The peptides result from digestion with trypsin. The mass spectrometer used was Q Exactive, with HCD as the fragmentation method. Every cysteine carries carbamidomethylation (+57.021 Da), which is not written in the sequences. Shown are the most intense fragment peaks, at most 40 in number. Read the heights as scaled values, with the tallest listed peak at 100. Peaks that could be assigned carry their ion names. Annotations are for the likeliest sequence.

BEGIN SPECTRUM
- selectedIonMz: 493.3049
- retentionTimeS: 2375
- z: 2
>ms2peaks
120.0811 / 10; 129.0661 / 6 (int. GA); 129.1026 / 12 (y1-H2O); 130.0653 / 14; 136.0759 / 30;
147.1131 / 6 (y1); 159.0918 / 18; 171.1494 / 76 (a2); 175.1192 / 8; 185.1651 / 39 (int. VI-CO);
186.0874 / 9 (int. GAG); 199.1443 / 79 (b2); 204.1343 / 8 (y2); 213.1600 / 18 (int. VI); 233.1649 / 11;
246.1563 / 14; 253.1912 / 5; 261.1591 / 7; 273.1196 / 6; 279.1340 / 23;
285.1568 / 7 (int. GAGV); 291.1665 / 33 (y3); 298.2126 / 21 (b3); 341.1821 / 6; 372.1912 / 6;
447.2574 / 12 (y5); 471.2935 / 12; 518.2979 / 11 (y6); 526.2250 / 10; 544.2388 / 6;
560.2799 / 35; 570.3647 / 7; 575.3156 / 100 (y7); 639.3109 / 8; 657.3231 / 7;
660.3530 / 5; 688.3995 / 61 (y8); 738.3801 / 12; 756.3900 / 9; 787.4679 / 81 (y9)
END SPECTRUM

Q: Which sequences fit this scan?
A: VVVIGAGVSGK
Match confidence: very strong